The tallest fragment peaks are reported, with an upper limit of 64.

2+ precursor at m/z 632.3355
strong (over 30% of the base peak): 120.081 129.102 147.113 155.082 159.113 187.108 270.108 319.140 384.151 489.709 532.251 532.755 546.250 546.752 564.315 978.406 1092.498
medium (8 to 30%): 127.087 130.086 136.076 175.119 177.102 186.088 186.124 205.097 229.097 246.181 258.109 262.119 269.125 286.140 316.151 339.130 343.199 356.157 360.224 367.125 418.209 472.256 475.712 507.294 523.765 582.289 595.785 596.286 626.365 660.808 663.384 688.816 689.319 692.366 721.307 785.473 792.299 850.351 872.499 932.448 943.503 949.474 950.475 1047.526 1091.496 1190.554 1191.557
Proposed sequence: ANTATIAEIMTK, 90%
Modifications: none | Molecular formula: C53H94N14O19S | Monoisotopic mass: 1262.6540 Da | Error: +1.9 ppm | Intensity explained: 13% | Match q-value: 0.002 | Order not shown by the fragments: A1-N2, T3-I6, A7-T11
Labelled peaks: 270.108: b3-NH3 | 129.102: y1-H2O | 147.113: y1 | 130.086: y1-NH3 | 269.125: b3-H2O | 186.088: b2 | 692.366: y6
Probable co-eluting peptide: SVEMHHEQLVEGVPGDNVGFNVK, charge 4, m/z 631.06; its peaks: 187.108: b2 | 246.181: y2 | 316.151: b3 | 360.224: y3 | 507.294: y4 | 564.315: y5 | 663.384: y6 | 721.307: b6 | 850.351: b7 | 949.474: y9 | 978.406: b8 | 1091.496: b9 | 1190.554: b10

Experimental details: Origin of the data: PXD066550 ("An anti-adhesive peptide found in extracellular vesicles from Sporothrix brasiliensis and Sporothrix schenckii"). Source organism: Sporothrix sp. Protease for the digest: trypsin. The measurements used Orbitrap Exploris 480 as the mass spectrometer and HCD for fragmentation.